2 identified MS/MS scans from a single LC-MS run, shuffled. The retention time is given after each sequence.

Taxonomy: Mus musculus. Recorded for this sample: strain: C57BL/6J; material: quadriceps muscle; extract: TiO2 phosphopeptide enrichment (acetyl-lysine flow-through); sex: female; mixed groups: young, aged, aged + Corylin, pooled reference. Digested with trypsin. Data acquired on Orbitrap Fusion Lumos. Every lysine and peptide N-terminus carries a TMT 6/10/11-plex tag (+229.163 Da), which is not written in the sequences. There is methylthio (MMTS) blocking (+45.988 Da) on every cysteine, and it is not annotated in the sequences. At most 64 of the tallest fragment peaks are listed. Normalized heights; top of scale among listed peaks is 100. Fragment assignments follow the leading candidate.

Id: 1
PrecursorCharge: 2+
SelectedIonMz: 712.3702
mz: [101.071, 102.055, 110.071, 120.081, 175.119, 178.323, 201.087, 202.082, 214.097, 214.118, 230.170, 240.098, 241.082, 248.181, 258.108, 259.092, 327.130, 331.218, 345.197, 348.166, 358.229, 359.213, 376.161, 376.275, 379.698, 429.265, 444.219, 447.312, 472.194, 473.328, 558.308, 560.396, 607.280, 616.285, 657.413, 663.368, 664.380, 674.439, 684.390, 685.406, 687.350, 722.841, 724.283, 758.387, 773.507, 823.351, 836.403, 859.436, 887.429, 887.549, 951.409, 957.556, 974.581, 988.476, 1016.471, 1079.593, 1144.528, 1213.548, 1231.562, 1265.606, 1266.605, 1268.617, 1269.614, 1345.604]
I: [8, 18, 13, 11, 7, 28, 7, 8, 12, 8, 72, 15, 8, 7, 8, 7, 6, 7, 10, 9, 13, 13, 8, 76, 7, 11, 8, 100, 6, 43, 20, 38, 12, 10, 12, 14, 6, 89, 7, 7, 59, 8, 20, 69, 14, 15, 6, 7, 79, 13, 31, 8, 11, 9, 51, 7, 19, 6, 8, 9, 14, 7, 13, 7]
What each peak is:
y(1) 376.28
y(2) 473.33
b(1) 359.21
b(4) 724.28
b(5) 823.35
b(6) 951.41
a(1) 331.22
immonium Q 101.07
immonium E 102.06
whole tag 230.17
Likeliest peptide: ECSEVQPK
Probability correct: 0.99
Eluted at 36.5 min

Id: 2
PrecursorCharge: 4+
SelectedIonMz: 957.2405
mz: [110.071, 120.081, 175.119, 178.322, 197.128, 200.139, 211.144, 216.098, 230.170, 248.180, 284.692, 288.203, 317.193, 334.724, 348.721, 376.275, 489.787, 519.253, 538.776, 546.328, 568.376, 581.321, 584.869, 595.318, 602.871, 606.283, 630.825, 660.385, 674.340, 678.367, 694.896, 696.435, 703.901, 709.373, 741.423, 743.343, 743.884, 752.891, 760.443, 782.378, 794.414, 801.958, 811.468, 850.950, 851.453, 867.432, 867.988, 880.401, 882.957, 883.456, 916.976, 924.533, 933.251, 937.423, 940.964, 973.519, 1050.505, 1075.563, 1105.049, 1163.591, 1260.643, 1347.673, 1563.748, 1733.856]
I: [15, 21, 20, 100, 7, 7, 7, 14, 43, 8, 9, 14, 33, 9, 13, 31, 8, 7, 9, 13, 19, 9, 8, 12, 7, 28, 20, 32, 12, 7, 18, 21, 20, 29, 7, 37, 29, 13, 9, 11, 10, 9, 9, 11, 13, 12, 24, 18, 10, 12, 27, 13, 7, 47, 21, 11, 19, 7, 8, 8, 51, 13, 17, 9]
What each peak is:
y(1) 175.12
y(3) 317.19
y(5) 519.25
y(6) 606.28
y(7) 743.34
y(8) 880.40
y(9) 937.42
y(10) 1050.51
y(11) 1163.59
y(12) 1260.64
y(12) 2+ 630.83
y(13) 1347.67
y(13) 2+ 674.34
y(15) 1563.75
y(15) 2+ 782.38
y(17) 1733.86
y(17) 2+ 867.43
y(18) 2+ 940.96
y(21) 2+ 1105.05
b(4) 794.41
b(8) 2+ 538.78
b(9) 2+ 595.32
b(11) 2+ 709.37
b(12) 2+ 752.89
b(15) 2+ 916.98
b(16) 2+ 973.52
b(18) 2+ 1075.56
b(3)-H3PO4 568.38
b(3)-H3PO4 2+ 284.69
b(4)-H3PO4 696.44
b(4)-H3PO4 2+ 348.72
b(8)-H3PO4 2+ 489.79
b(9)-H3PO4 2+ 546.33
b(10)-H3PO4 2+ 602.87
b(11)-H3PO4 2+ 660.39
b(12)-H3PO4 2+ 703.90
b(12)-H2O 2+ 743.88
b(13)-H3PO4 2+ 760.44
b(14)-H2O 2+ 850.95
b(15)-H3PO4 2+ 867.99
b(16)-H3PO4 2+ 924.53
int. PL 211.14
int. TN 216.10
immonium H 110.07
immonium F 120.08
whole tag 230.17
b(14)-H2O 2+ M+1 851.45
Likeliest peptide: RLS[+79.9663]QPAGGLLDSITNIFGLSESPLLGHHSSDAAR
Probability correct: 0.99
Eluted at 84.8 min